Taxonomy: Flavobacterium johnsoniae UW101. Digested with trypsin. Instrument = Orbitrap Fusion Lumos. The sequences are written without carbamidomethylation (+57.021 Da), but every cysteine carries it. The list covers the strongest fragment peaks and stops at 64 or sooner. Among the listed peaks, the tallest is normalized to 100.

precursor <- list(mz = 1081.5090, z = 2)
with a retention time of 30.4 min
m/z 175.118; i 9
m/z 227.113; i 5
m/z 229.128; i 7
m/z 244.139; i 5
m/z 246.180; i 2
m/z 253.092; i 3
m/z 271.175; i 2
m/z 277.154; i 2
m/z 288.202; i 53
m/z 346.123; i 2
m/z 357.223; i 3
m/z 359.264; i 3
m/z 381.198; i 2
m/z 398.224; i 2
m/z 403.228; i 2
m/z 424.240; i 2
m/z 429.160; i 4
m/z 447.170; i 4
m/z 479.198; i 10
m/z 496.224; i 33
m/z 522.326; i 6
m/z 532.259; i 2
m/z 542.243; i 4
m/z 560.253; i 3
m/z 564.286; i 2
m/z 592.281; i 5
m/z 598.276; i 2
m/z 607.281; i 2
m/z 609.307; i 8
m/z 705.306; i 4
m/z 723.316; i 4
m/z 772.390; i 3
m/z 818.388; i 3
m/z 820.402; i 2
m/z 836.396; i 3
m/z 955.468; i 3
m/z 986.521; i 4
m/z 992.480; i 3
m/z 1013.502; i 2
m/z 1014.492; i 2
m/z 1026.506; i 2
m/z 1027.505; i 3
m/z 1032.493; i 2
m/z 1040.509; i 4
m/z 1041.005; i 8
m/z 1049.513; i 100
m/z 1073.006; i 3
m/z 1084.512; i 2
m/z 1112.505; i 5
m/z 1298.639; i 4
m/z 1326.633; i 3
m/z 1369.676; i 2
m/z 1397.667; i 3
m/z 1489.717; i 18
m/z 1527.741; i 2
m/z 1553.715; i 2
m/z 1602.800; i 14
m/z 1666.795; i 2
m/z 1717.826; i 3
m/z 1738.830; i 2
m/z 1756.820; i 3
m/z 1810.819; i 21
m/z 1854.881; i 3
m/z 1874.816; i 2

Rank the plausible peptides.
SRHDLPNYETIASAGM[Oxidation]DLR - 99%

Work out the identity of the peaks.
175.118 [y1], 288.202 [y2], 403.228 [y3], 607.281 [y5], 836.396 [y8], 1553.715 [y14], 1666.795 [y15], 244.139 [b2], 381.198 [b3], 496.224 [b4], 609.307 [b5], 820.402 [b7], 1112.505 [b9], 1326.633 [b11], 1397.667 [b12], 1874.816 [b17], 271.175 [y2-NH3], 772.390 [y8-CH4SO], 986.521 [y10-CH4SO], 1489.717 [y14-CH4SO], 1602.800 [y15-CH4SO], 1717.826 [y16-CH4SO], 1854.881 [y17-CH4SO], 227.113 [b2-NH3], 479.198 [b4-NH3], 592.281 [b5-NH3], 598.276 [b10-H2O(2+)], 1810.819 [b17-CH4SO], 1084.512 [a9], 1298.639 [a11], 1369.676 [a12], 1049.513 [parent-CH4SO(2+)], 1073.006 [parent-NH3(2+)]

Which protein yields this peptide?
Deoxyuridine 5'-triphosphate nucleotidohydrolase (dut, A5FL22), residues 9 to 27.

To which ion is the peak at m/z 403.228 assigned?
The peak at m/z 403.228 comes from y3, that is, the last 3 residues (DLR), charge 1+.

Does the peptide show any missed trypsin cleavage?
1, namely after R2.